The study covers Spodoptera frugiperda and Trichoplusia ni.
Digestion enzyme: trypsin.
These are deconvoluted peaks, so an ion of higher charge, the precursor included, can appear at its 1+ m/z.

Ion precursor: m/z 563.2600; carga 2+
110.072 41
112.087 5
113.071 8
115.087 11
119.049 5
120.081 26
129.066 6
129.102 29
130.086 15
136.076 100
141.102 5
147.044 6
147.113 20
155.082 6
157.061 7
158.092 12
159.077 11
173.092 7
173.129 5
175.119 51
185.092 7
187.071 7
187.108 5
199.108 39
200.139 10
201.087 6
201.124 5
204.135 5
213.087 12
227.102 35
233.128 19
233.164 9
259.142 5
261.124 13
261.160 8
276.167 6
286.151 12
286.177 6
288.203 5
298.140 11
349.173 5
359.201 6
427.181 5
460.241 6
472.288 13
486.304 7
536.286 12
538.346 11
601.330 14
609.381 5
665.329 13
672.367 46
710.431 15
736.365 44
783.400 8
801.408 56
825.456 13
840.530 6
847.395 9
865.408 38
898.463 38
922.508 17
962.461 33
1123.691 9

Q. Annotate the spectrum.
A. [(112.087, "R-17 immonium"), (136.076, "Y immonium"), (158.092, "y1-17"), (175.119, "y1"), (233.128, "a2"), (259.142, "y2-17"), (261.124, "b2"), (276.167, "y2"), (298.140, "int. PEA"), (359.201, "y3-64"), (427.181, "int. PEAE"), (472.288, "y4-64"), (536.286, "y4"), (601.330, "y5-64"), (665.329, "y5"), (672.367, "y6-64"), (736.365, "y6"), (801.408, "y7-64"), (847.395, "y7-18"), (865.408, "y7"), (898.463, "y8-64"), (962.461, "y8")]

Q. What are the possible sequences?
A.
1. YPEAELM[+15.9949]TR, good

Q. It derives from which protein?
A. Glucosidase II subunit alpha (L8B8V1, Spodoptera frugiperda), residues 635 to 643; the same sequence is also encoded elsewhere (other genes: 2).

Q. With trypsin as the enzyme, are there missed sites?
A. It has none.